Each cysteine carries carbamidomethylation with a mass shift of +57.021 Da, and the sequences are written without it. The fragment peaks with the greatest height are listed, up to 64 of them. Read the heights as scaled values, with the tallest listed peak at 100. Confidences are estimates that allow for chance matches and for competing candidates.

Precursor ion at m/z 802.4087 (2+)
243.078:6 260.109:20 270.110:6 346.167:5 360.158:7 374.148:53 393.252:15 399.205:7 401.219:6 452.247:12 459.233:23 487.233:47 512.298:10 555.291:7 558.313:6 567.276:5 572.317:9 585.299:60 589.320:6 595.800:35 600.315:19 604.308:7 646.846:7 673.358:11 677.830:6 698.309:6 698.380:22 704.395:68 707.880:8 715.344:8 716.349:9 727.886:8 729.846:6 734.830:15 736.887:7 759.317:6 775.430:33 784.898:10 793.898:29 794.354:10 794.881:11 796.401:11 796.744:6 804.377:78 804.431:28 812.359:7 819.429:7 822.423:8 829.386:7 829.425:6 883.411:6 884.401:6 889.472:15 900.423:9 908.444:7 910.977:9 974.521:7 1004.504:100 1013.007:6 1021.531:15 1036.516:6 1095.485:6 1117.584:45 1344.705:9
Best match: MQNLLDNAPDVFVK (99%)
Modified residues: none
Mass error: -2.9 ppm
Backbone bonds with an ion: 9 of 13
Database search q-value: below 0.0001
Order not fixed by the main ion series: P9-V11, F12-K14
Annotated peaks: {"1004.504": "y9", "704.395": "y6", "374.148": "b3", "487.233": "b4", "1117.584": "y10", "775.430": "y7", "793.898": "precursor-NH3^2", "260.109": "b2", "600.315": "b5", "889.472": "y8", "393.252": "y3", "572.317": "a5", "900.423": "b8", "1344.705": "y12", "715.344": "b6", "727.886": "y13-H2O^2", "812.359": "b7-NH3", "736.887": "y13^2", "829.386": "b7", "243.078": "b2-NH3", "698.309": "b6-NH3", "1095.485": "b10-NH3"}

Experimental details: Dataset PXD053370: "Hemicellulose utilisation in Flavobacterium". Source organism: Flavobacterium sp. F52. Sample details: strain: DSM2064 (UW101); material: whole cells; medium: minimal A medium with xyloglucan. Cleaved with trypsin. The measurements were made on Orbitrap Fusion.